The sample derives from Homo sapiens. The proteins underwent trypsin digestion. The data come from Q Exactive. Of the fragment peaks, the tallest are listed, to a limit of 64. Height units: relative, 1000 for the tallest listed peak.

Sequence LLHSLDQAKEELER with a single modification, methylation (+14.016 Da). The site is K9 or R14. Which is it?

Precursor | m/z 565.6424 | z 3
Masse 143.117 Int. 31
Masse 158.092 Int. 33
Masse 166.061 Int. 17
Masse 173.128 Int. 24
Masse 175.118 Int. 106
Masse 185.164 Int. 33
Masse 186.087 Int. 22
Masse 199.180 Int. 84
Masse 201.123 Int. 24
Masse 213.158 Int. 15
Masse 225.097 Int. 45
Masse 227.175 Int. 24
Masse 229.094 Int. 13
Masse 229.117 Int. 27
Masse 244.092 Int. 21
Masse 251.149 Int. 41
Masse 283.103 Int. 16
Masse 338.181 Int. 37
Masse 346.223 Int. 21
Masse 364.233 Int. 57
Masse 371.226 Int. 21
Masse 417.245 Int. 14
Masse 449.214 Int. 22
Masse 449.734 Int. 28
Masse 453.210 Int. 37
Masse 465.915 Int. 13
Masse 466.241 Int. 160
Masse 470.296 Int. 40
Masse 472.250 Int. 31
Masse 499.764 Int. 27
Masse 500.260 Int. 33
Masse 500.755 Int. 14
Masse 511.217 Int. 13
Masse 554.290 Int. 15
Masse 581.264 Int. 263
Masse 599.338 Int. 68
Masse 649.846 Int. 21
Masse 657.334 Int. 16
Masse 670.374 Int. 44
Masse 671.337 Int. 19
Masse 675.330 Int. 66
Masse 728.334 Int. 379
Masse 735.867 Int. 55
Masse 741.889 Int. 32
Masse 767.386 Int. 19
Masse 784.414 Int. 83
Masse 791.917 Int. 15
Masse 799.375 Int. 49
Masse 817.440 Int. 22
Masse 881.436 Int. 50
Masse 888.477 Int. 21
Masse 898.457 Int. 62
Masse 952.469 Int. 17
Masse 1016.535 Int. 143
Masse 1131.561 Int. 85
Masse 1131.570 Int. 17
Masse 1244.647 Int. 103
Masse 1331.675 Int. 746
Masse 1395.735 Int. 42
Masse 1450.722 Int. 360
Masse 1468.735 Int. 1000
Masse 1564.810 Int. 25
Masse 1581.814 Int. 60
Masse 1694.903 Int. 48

Fits K9, not R14: y1 at 175.118, y3 at 417.245 and y5 at 675.330. Result: site K9, LLHSLDQAK(me)EELER.

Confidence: 85%
Fragment matches: {"y12": 1468.735, "y11": 1331.675, "y12-H2O": 1450.722, "y8": 1016.535, "y1": 175.118, "y10": 1244.647, "y9": 1131.561, "a2": 199.180, "y5": 675.330, "y13": 1581.814, "b3": 364.233, "precursor": 1694.903, "internal-HS": 225.097, "internal-LH": 251.149, "internal-LHS": 338.181, "internal-HSLD": 453.210, "y8-NH3 2+": 500.260, "y1-NH3": 158.092, "y8-H2O 2+": 499.764, "internal-LD": 229.117, "internal-SL-CO": 173.128, "b2": 227.175, "internal-SL": 201.123, "y6": 817.440, "b3-H2O": 346.223, "y7": 888.477, "internal-DQ": 244.092, "y11-H2O 2+": 657.334, "y3": 417.245}